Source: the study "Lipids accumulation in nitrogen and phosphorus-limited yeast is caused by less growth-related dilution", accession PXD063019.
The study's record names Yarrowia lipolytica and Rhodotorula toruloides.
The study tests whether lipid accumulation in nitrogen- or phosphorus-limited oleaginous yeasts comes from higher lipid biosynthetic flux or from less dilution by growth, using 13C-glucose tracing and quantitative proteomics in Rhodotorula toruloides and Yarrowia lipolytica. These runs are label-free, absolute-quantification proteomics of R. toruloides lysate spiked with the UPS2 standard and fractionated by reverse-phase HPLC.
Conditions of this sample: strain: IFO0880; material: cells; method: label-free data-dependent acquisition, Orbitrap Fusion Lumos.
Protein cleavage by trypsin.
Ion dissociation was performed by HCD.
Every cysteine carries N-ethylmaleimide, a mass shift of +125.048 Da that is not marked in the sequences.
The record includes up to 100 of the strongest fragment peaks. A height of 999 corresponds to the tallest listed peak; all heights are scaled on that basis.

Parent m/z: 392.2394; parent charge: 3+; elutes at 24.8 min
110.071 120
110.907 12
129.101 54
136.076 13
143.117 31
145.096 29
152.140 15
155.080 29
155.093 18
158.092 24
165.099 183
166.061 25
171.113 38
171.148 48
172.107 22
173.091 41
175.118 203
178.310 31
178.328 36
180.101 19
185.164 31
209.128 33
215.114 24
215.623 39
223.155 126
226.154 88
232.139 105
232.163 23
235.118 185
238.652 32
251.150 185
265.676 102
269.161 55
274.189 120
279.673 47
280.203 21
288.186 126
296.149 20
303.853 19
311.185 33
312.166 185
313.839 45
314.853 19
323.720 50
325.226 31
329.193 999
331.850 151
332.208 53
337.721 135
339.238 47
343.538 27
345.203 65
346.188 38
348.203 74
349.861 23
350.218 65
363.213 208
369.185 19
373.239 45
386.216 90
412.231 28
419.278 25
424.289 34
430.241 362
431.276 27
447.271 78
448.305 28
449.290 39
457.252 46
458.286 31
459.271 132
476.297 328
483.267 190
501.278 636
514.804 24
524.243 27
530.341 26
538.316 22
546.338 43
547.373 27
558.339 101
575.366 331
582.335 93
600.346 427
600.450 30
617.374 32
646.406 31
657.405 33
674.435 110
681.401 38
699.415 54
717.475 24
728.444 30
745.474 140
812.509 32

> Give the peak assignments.
175.118 (y1) | 232.139 (y2) | 329.193 (y3) | 165.099 (y3²⁺) | 430.241 (y4) | 215.623 (y4²⁺) | 501.278 (y5) | 600.346 (y6) | 699.415 (y7) | 226.154 (b2) | 363.213 (b3) | 476.297 (b4) | 238.652 (b4²⁺) | 575.366 (b5) | 288.186 (b5²⁺) | 674.435 (b6) | 337.721 (b6²⁺) | 745.474 (b7) | 373.239 (b7²⁺) | 158.092 (y1-NH3) | 215.114 (y2-NH3) | 312.166 (y3-NH3) | 412.231 (y4-H2O) | 483.267 (y5-H2O) | 582.335 (y6-H2O) | 681.401 (y7-H2O) | 514.804 (y10-H2O²⁺) | 209.128 (b2-NH3) | 345.203 (b3-H2O) | 346.188 (b3-NH3) | 458.286 (b4-H2O) | 459.271 (b4-NH3) | 558.339 (b5-NH3) | 279.673 (b5-NH3²⁺) | 657.405 (b6-NH3) | 728.444 (b7-NH3) | 448.305 (a4) | 547.373 (a5) | 717.475 (a7) | 143.117 (internal-VA-CO) | 145.096 (internal-AT-CO) | 155.080 (internal-PG) | 171.113 (internal-VA) | 173.091 (internal-AT) | 223.155 (internal-HI-CO) | 235.118 (internal-PH) | 251.150 (internal-HI) | 348.203 (internal-PHI) | 350.218 (internal-HIV) | 447.271 (internal-PHIV) | 449.290 (internal-HIVV) | 546.338 (internal-PHIVV) | 617.374 (internal-PHIVVA) | 110.071 (Imm-H)

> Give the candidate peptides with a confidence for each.
KPHIVVATPGR, probability 99%